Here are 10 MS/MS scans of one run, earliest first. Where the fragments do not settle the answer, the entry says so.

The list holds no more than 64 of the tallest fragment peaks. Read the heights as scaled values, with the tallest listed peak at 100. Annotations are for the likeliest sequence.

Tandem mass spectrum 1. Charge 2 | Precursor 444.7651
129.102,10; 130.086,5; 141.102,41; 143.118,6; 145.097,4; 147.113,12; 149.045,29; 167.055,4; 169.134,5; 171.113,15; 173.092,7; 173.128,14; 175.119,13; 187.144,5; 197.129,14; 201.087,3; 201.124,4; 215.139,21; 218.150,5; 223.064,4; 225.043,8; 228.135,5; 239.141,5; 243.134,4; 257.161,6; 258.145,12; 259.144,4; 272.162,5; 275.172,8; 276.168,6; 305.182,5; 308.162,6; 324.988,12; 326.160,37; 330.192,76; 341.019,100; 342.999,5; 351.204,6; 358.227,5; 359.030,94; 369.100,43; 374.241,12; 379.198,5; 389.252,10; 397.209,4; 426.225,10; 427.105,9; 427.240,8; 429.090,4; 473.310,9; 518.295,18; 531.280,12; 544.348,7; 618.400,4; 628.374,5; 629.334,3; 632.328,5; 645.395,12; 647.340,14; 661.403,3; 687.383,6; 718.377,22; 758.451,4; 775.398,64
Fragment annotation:
147.113: y1
374.241: y3
544.348: y5
645.395: y6
243.134: b2
129.102: y1-H2O
130.086: y1-NH3
628.374: y6-NH3
215.139: a2
Candidate: ELTIGQVK isolated at M+1, probability 0.20; or ELTIGVQK isolated at M+1, probability 0.15
Two adjacent residues could be the other way round.

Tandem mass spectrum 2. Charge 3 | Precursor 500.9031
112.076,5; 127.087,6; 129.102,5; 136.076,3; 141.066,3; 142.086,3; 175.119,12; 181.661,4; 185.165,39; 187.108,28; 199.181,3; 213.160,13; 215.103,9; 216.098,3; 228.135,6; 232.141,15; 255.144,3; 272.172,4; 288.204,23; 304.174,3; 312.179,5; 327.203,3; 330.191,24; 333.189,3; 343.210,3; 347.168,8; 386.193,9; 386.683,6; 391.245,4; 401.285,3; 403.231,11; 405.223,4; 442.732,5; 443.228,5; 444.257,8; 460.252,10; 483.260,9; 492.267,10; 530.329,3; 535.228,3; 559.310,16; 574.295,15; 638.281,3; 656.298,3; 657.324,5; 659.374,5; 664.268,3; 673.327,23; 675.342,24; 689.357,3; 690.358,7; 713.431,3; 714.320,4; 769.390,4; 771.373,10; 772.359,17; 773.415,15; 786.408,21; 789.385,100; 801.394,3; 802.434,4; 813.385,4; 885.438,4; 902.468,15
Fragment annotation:
175.119: y1
312.179: y2
714.320: y6
813.385: y7
657.324: y11 2+
Candidate: ADC(+57.02)QIVVTDADHR isolated at M+1, probability 0.55

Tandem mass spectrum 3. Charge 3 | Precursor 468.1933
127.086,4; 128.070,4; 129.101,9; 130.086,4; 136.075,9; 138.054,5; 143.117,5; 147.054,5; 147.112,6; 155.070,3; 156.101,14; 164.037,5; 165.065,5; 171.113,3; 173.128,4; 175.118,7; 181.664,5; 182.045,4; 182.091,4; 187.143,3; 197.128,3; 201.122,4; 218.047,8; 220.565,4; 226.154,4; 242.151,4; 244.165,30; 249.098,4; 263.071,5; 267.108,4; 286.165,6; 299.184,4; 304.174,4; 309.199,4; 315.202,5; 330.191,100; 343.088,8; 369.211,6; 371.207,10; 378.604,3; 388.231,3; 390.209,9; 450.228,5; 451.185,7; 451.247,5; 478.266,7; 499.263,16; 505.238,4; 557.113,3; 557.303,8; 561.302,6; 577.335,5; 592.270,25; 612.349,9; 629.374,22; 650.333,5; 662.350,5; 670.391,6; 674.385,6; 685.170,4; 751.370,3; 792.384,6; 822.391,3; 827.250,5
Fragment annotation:
147.112: y1
244.165: y2
315.202: y3
478.266: y4
577.335: y5
171.113: b2
129.101: y1-H2O
130.086: y1-NH3
226.154: y2-H2O
143.117: a2
136.075: imm(Y)
Candidate: VAGC(+57.02)DQAAVYAPK and an iron(III) ion in place of three protons (+52.911 Da), position not fixed by the fragments, probability 0.40

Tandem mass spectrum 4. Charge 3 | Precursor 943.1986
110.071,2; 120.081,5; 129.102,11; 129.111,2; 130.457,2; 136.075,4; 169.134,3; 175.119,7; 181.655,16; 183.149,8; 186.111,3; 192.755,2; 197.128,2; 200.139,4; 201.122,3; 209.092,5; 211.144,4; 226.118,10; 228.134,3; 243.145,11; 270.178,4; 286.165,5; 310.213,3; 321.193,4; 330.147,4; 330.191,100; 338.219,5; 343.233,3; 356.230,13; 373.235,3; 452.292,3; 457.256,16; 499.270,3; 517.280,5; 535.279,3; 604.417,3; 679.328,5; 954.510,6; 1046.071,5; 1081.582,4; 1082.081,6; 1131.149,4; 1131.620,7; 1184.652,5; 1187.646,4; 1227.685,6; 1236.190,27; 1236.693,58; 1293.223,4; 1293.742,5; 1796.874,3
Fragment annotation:
175.119: y1
954.510: y18 2+
1082.081: y21 2+
1131.620: y22 2+
1236.693: y24 2+
1293.223: y25 2+
243.145: b2
356.230: b3
499.270: y9-NH3 2+
1227.685: y24-H2O 2+
226.118: b2-NH3
338.219: b3-H2O
452.292: b9-NH3 2+
310.213: internal PIV
Candidate: NKIPIVAAIGSPVRPEGNAEQLN(+0.98)AVLR, probability 0.15; or NKIPIVAAIGSPVRPEGN(+0.98)AEQLNAVLR, probability 0.10; or NKIPIVAAIGSPVRPEGNAEQ(+0.98)LNAVLR, probability 0.05
The fragments leave the site open.

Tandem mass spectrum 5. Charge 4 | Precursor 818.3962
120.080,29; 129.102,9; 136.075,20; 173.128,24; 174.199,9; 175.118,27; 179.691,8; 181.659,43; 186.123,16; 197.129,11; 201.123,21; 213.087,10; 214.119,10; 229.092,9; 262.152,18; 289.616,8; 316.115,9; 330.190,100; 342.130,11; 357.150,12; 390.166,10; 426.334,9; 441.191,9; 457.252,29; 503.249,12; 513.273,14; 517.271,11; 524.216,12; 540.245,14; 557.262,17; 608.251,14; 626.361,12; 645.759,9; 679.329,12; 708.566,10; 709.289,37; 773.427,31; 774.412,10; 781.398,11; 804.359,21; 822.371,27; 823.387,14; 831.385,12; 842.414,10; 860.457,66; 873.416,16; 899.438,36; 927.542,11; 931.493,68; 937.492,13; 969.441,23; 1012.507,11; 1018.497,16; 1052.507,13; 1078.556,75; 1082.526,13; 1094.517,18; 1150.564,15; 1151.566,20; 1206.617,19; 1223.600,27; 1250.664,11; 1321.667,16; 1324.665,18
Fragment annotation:
175.118: y1
262.152: y2
608.251: y5
709.289: y6
822.371: y7
969.441: y8
1082.526: y9
842.414: b17 2+
1094.517: b21 2+
804.359: y7-H2O
390.166: internal PYE
503.249: internal PYEL
120.080: imm(F)
136.075: imm(Y)
Candidate: N(+0.98)GAAVLHPHIAGLTDSQDPYELFLTC(+57.02)ADSR isolated at M+1, probability 0.60; or NGAAVLHPHIAGLTDSQDPYELFLTC(+57.02)ADSR isolated at M+2, probability 0.25; or NGAAVLHPHIAGLTDSQ(+0.98)DPYELFLTC(+57.02)ADSR isolated at M+1, probability 0.05
A deamidated peptide is hard to tell from a heavier isotope of the unmodified one.

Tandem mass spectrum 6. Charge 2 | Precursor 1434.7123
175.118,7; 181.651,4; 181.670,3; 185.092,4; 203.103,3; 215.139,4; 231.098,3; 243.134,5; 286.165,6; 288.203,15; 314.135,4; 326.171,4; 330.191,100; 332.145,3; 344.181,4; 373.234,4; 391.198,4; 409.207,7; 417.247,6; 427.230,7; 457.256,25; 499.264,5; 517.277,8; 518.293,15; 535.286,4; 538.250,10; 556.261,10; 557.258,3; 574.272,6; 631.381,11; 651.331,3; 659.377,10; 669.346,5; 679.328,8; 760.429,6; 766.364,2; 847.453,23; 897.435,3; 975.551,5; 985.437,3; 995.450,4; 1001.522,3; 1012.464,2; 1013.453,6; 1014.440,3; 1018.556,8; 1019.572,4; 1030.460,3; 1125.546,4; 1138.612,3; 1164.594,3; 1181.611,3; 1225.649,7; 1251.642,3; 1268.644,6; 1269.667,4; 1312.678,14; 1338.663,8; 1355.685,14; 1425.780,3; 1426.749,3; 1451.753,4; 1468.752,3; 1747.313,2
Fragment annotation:
175.118: y1
288.203: y2
417.247: y3
518.293: y4
631.381: y5
760.429: y6
847.453: y7
1018.556: y8
1181.611: y9
1268.644: y10
1355.685: y11
1468.752: y12
243.134: b2
344.181: b3
574.272: b5
1030.460: b9
1001.522: y8-NH3
1164.594: y9-NH3
1251.642: y10-NH3
1338.663: y11-NH3
1451.753: y12-NH3
326.171: b3-H2O
556.261: b5-H2O
669.346: b6-H2O
1012.464: b9-H2O
1013.453: b9-NH3
1125.546: b10-H2O
215.139: a2
314.135: internal TTE-H2O
332.145: internal TTE
Candidate: ELTTEIDNNIEQISSYK(+43.01)SEITELR, probability 0.90
Modified residues: carbamylation on K17 | Elemental formula: C121H198N32O48 | Calculated mass: 2867.4036 Da | Mass error: +2.2 ppm | Matched intensity: 41%

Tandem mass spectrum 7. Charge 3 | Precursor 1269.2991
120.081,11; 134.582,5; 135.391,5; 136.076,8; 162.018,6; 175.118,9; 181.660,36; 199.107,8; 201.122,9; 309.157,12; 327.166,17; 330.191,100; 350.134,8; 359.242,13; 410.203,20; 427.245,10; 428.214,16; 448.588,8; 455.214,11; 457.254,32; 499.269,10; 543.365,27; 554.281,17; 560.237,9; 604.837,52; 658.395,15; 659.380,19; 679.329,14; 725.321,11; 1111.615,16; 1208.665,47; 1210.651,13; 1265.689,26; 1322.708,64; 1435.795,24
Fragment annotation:
175.118: y1
359.242: y3
543.365: y5
658.395: y6
1111.615: y10
1208.665: y11
604.837: y11 2+
1265.689: y12
1322.708: y13
1435.795: y14
725.321: b6
499.269: y9-NH3 2+
560.237: b5-H2O
201.122: a2
199.107: internal PT
309.157: internal GGPP
327.166: internal PTQ
350.134: internal FSD
428.214: internal PTQT
455.214: internal PDLE
554.281: internal PDLEV
120.081: imm(F)
136.076: imm(Y)
Candidate: EVFSDFPDLEVC(+57.02)VYAAPTQTVIGGPPEQVDAILAR isolated at M+2, probability 0.80; or EVFSDFPDLEVC(+57.02)VYAAPTQ(+0.98)TVIGGPPEQVDAILAR isolated at M+1, probability 0.05
A deamidated peptide is hard to tell from a heavier isotope of the unmodified one.

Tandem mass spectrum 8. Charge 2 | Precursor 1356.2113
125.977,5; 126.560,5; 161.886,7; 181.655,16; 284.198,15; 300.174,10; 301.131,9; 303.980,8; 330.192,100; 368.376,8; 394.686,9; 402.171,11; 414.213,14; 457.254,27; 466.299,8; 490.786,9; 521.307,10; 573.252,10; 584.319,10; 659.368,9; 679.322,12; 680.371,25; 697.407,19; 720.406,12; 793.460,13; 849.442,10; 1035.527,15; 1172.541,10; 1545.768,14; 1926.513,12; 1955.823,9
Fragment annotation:
521.307: y4
720.406: y6
849.442: y7
1035.527: y9
1545.768: y15
284.198: b3
697.407: b6
680.371: b6-NH3
793.460: b7-NH3
414.213: internal INW
Candidate: IGLINWLIQDPGN(+0.98)AAVADEQAFVQK, probability 0.85; or IGLINWLIQDPGNAAVADEQAFVQK isolated at M+1, probability 0.05
A deamidated peptide is hard to tell from a heavier isotope of the unmodified one.
Modified residues: deamidation on N13 | Elemental formula: C123H191N31O38 | Calculated mass: 2710.3966 Da | Mass error: +4.2 ppm | Matched intensity: 32%

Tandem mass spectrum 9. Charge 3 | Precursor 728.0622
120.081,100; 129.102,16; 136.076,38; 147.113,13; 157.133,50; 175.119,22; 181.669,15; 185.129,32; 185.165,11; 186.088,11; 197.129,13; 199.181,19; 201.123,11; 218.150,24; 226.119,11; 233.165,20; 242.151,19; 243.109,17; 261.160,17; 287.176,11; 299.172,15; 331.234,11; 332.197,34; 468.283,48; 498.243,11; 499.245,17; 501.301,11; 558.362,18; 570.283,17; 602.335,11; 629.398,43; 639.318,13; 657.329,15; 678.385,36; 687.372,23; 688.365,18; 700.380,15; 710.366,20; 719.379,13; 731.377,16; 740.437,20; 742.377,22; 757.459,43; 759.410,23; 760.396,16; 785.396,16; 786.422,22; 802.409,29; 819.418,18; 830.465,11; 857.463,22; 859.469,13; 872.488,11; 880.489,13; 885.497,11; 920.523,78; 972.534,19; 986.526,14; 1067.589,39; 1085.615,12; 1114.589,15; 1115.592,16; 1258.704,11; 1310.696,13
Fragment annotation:
147.113: y1
218.150: y2
331.234: y3
558.362: y5
629.398: y6
757.459: y7
920.523: y8
1067.589: y9
185.129: b2
332.197: b3
688.365: b6
759.410: b7
872.488: b8
986.526: b9
1114.589: b10
129.102: y1-H2O
201.123: y2-NH3
740.437: y7-NH3
742.377: b7-NH3
157.133: a2
186.088: internal NA
233.165: internal LF-CO
243.109: internal NQ
261.160: internal LF
299.172: internal NAL
120.081: imm(F)
136.076: imm(Y)
1115.592: b10 iso1
Candidate: ALFLENALNQFYQANLIAK isolated at M+1, probability 0.99
Modified residues: none | Elemental formula: C102H157N25O28 | Calculated mass: 2180.1630 Da | Matched intensity: 56%

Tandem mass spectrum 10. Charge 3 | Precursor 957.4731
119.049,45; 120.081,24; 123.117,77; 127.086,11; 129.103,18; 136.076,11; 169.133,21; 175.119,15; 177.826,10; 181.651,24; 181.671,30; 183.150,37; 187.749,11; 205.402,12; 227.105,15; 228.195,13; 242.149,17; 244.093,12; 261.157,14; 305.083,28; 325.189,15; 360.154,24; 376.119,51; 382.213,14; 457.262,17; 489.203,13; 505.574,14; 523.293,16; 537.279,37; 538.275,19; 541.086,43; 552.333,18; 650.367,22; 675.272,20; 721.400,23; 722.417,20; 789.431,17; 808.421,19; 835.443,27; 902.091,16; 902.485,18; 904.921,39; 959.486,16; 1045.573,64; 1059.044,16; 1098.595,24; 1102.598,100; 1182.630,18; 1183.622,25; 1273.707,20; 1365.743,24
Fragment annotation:
175.119: y1
537.279: y4
650.367: y5
721.400: y6
835.443: y7
1045.573: y9
523.293: y9 2+
1102.598: y10
325.189: internal PLN
360.154: internal PDF
120.081: imm(F)
136.076: imm(Y)
Candidate: LMPDFWEFPTVSM(+15.99)GLGPLNAIYQAR isolated at M+1, probability 0.85
Modified residues: oxidation on M13 | Elemental formula: C133H197N31O36S2 | Calculated mass: 2868.3979 Da | Matched intensity: 30%

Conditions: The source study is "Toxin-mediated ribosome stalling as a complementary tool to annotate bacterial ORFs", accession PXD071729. The sample analysed here came from Mycobacterium tuberculosis H37Rv. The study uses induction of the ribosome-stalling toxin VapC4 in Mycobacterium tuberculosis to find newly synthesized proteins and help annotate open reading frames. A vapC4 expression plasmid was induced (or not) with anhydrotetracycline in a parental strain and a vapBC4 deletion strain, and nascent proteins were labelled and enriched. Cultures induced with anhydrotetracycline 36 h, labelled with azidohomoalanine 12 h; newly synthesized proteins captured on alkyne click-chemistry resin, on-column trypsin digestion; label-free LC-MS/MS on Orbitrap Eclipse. Peptides were produced with trypsin as the protease. The mass spectrometer used for acquisition was Orbitrap Eclipse.